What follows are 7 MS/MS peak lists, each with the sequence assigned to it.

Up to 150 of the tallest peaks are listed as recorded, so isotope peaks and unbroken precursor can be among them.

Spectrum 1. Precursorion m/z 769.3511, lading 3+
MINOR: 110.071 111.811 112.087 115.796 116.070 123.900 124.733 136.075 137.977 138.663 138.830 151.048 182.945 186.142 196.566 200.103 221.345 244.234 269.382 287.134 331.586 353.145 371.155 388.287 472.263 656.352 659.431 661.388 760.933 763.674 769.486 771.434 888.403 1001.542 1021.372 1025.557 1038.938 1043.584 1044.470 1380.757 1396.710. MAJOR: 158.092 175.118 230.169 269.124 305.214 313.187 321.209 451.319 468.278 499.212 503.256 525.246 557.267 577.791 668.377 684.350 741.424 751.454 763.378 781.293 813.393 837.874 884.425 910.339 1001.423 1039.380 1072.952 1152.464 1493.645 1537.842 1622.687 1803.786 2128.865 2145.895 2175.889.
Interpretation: [+304.2071]-YSEEANRIEEC[+45.9877]EQAER (prob. 0.90)
From protein: ERO1-like protein alpha (Ero1a, Q8R180) | Protein positions: 120-135
Fragment annotation: 112.087 (imm R-NH3), 136.075 (imm Y), 158.092 (y1-NH3+), 175.118 (y1+), 287.134 (y2-NH3+), 305.214 (cleaved tag), 468.278 (b1+), 503.256 (y4+), 577.791 (b7++), 656.352 (a3+), 684.350 (b3+), 763.378 (b10++), 763.674 (p-NH3+++), 781.293 (y6+), 813.393 (b4+), 837.874 (b11++), 884.425 (b5+), 910.339 (y7+), 1021.372 (y8-H2O+), 1039.380 (y8+), 1152.464 (y9+), 1396.710 (b9+), 1493.645 (y12+), 1622.687 (y13+), 1803.786 (b12+)

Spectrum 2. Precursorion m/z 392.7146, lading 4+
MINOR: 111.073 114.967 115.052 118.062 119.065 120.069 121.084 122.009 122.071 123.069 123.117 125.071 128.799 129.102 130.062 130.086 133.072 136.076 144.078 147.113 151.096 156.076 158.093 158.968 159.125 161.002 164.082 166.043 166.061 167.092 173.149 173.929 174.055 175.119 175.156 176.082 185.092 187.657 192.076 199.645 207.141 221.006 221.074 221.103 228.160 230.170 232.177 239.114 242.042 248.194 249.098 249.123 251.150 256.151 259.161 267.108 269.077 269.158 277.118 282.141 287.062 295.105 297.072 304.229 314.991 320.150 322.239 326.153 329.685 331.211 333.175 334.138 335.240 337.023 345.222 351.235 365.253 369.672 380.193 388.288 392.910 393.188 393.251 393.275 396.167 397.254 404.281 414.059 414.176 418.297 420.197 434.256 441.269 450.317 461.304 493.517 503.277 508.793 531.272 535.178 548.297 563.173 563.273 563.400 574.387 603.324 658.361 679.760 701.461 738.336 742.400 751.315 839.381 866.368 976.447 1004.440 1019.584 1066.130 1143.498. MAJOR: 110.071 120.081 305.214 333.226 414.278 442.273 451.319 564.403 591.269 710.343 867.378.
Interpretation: [+304.2071]-HC[+45.9877]FEHLK[+304.2071] (prob. 0.90)
From protein: Afamin (Afm, O89020) | Protein positions: 508-514
Fragment annotation: 110.071 (imm H), 111.073 (imm H isotope), 120.081 (imm F), 121.084 (imm F isotope), 239.114 (EH-CO internal), 249.098 (EH-H2O internal), 249.123 (FE-CO internal), 251.150 (HL internal), 267.108 (EH internal), 269.077 (C[+45.9877]F-CO internal), 277.118 (FE internal), 297.072 (C[+45.9877]F internal), 305.214 (cleaved tag), 351.235 (y3++), 369.672 (b3++), 380.193 (EHL internal), 396.167 (FEH-H2O internal), 414.176 (FEH internal), 414.278 (a1+), 442.273 (b1+), 451.319 (y1+), 563.173 (C[+45.9877]FEH internal), 563.273 (a2+), 564.403 (y2+), 591.269 (b2+), 701.461 (y3+), 710.343 (a3+), 738.336 (b3+), 839.381 (a4+), 867.378 (b4+), 976.447 (a5+), 1004.440 (b5+)

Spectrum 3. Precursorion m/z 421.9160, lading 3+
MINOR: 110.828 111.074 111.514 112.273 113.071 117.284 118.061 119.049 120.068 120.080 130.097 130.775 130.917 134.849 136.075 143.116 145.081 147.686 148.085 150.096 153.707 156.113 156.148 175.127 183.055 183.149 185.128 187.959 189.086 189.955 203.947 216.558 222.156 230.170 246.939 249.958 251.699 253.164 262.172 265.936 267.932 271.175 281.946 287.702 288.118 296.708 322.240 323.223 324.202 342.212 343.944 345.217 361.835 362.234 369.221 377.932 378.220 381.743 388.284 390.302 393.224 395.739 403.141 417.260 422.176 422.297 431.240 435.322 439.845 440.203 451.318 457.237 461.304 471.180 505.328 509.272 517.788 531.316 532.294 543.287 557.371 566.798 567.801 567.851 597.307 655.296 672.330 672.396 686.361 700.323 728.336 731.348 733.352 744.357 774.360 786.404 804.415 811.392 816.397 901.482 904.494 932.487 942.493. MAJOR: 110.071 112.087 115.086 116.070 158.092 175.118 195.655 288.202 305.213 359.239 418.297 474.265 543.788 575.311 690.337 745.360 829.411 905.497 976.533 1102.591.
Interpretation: [+304.2071]-IRDTDALR (prob. 0.99)
PTMs: a TMTpro tag on the N-terminus | Matched intensity: 55% | From protein: Chondroadherin (Chad, O55226) | Protein positions: 336-343 | Order taken from the database: none
Fragment annotation: 112.087 (imm R-NH3), 158.092 (y1-NH3+), 175.118 (y1+), 185.128 (AL internal), 271.175 (y2-NH3+), 287.702 (b2++), 288.118 (TDA internal), 288.202 (y2+), 305.213 (cleaved tag), 342.212 (y3-NH3+), 345.217 (b3++), 359.239 (y3+), 390.302 (a1+), 395.739 (b4++), 403.141 (DTDA internal), 418.297 (b1+), 457.237 (y4-NH3+), 474.265 (y4+), 557.371 (b2-NH3+), 575.311 (y5+), 672.330 (y6-H2O+), 672.396 (b3-NH3+), 690.337 (y6+), 829.411 (y7-NH3+), 905.497 (b5+), 976.533 (b6+)

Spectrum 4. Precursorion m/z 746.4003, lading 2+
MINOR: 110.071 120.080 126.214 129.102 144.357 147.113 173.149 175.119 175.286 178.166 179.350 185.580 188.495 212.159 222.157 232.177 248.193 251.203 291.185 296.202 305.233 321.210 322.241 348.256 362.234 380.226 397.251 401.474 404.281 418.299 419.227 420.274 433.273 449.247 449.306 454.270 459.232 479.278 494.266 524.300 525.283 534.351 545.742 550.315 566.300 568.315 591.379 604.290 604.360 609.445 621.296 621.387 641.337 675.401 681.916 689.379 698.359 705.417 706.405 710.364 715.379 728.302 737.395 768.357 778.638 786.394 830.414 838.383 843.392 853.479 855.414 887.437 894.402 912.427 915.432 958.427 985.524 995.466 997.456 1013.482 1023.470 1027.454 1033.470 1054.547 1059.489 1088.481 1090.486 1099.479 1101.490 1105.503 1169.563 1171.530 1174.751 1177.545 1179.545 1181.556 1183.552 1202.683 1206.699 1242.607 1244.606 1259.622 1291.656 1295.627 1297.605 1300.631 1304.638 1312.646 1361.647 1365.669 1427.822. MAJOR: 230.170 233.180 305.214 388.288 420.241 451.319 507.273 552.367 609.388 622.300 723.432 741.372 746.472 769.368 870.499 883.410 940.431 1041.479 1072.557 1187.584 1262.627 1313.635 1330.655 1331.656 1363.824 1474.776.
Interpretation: [+304.2071]-DSDFNGTK[+304.2071] (prob. 0.99)
PTMs: a TMTpro tag on the N-terminus and a TMTpro tag on K8 | Matched intensity: 53% | From protein: Myosin-11 (Myh11, O08638) | Protein positions: 1962-1969 | Order taken from the database: none
Fragment annotation: 120.080 (imm F), 305.214 (cleaved tag), 420.241 (b1+), 451.319 (y1+), 479.278 (a2+), 507.273 (b2+), 534.351 (y2-H2O+), 552.367 (y2+), 591.379 (y3-H2O+), 604.290 (b3-H2O+), 609.388 (y3+), 622.300 (b3+), 705.417 (y4-H2O+), 706.405 (y4-NH3+), 723.432 (y4+), 737.395 (p-H2O++), 741.372 (a4+), 769.368 (b4+), 853.479 (y5-NH3+), 855.414 (a5+), 870.499 (y5+), 883.410 (b5+), 940.431 (b6+), 985.524 (y6+), 1013.482 (a7+), 1023.470 (b7-H2O+), 1041.479 (b7+), 1054.547 (y7-H2O+), 1072.557 (y7+)

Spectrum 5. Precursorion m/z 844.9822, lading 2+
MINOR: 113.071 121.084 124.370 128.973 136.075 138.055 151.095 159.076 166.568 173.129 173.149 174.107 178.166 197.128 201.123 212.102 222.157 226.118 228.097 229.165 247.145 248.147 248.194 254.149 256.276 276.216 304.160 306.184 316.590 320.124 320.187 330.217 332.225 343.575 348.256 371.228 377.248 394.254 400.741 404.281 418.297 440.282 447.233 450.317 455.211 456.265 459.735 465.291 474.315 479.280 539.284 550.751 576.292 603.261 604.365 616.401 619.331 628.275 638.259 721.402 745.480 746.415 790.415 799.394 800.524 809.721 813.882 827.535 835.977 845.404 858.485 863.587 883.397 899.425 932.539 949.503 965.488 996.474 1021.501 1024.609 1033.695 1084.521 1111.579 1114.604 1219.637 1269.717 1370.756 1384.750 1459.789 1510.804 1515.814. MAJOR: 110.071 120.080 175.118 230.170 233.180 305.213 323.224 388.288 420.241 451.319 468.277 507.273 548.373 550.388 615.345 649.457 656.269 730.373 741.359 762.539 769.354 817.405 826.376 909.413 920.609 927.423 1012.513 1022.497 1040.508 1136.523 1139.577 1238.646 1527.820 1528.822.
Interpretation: [+304.2071]-DSC[+45.9877]IGTLVVK[+304.2071] (prob. 0.90)
From protein: Complement C3 (C3, P01027) | Protein positions: 557-566
Fragment annotation: 159.076 (GT internal), 305.213 (cleaved tag), 371.228 (GTLV internal), 420.241 (b1+), 451.319 (y1+), 479.280 (a2+), 507.273 (b2+), 550.388 (y2+), 628.275 (a3+), 638.259 (b3-H2O+), 649.457 (y3+), 656.269 (b3+), 741.359 (a4+), 762.539 (y4+), 769.354 (b4+), 826.376 (b5+), 835.977 (p-H2O++), 863.587 (y5+), 899.425 (a6+), 909.413 (b6-H2O+), 920.609 (y6+), 927.423 (b6+), 1012.513 (a7+), 1022.497 (b7-H2O+), 1033.695 (y7+), 1040.508 (b7+), 1111.579 (a8+), 1139.577 (b8+), 1238.646 (b9+), 1269.717 (y9+)

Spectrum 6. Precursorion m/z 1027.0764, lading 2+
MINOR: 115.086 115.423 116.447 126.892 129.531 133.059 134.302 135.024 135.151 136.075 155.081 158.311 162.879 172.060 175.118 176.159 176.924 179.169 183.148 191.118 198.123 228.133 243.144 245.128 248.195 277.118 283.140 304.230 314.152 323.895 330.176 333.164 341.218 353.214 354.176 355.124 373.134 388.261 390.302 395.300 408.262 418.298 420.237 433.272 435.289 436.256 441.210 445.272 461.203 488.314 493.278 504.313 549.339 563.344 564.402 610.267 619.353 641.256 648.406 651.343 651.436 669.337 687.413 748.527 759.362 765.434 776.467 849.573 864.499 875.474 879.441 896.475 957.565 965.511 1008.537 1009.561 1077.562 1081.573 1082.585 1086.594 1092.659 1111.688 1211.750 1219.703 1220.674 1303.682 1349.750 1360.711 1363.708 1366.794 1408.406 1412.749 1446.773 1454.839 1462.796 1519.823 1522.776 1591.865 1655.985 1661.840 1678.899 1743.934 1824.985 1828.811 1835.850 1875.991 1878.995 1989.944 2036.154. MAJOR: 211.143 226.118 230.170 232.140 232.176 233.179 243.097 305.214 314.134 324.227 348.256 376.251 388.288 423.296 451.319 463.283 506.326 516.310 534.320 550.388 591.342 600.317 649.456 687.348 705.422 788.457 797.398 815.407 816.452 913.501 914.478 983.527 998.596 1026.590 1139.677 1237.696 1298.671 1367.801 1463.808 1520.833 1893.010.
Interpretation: [+304.2071]-ASAGPQPLLVQSC[+45.9877]K[+304.2071] (prob. 0.90)
From protein: Talin-1 (Tln1, P26039) | Protein positions: 944-957
Fragment annotation: 135.151 (reporter), 155.081 (GP internal), 183.148 (PL-CO internal), 198.123 (PQ-CO internal), 211.143 (PL internal), 226.118 (PQ internal), 228.133 (VQ internal), 283.140 (GPQ internal), 305.214 (cleaved tag), 324.227 (PLL internal), 341.218 (LVQ internal), 348.256 (a1+), 354.176 (AGPQ internal), 376.251 (b1+), 423.296 (PLLV internal), 435.289 (a2+), 436.256 (PQPL internal), 445.272 (b2-H2O+), 451.319 (y1+), 463.283 (b2+), 506.326 (a3+), 516.310 (b3-H2O+), 534.320 (b3+), 549.339 (PQPLL internal), 563.344 (a4+), 591.342 (b4+), 600.317 (y2+), 619.353 (y8++), 648.406 (PQPLLV internal), 669.337 (y3-H2O+), 687.348 (y3+), 788.457 (a6+), 797.398 (y4-H2O+), 815.407 (y4+), 816.452 (b6+), 896.475 (b7-NH3+), 913.501 (b7+), 914.478 (y5+), 1009.561 (b8-NH3+), 1139.677 (b9+), 1220.674 (y8-NH3+), 1237.696 (y8+), 1366.794 (b11+), 1462.796 (y10+), 1519.823 (y11+)

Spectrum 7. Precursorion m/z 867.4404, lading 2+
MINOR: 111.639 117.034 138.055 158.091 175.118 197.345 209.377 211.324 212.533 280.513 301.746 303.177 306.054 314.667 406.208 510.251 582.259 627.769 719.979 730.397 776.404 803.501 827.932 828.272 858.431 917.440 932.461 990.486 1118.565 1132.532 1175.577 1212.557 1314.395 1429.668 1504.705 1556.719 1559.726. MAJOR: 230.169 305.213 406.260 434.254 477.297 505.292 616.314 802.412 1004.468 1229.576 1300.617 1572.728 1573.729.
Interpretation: [+304.2071]-EAPQSDSVGQQAGR (prob. 0.99)
PTMs: a TMTpro tag on the N-terminus | Matched intensity: 67% | From protein: RIKEN cDNA 2900026A02 gene (2900026A02Rik, A0A1B0GR85) | Protein positions: 1222-1235 | Order taken from the database: S7-V8, A12-G13
Fragment annotation: 158.091 (y1-NH3+), 175.118 (y1+), 303.177 (y3+), 305.213 (cleaved tag), 406.260 (a1+), 434.254 (b1+), 477.297 (a2+), 505.292 (b2+), 616.314 (y6+), 730.397 (b4+), 802.412 (y8+), 858.431 (p-H2O++), 917.440 (y9+), 932.461 (b6+), 1004.468 (y10+), 1118.565 (b8+), 1132.532 (y11+), 1175.577 (b9+), 1212.557 (y12-NH3+), 1229.576 (y12+), 1300.617 (y13+)

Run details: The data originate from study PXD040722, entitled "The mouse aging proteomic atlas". Sampled organism(s): Mus musculus. Protein cleavage by trypsin. Acquisition instrument: Orbitrap Fusion Lumos.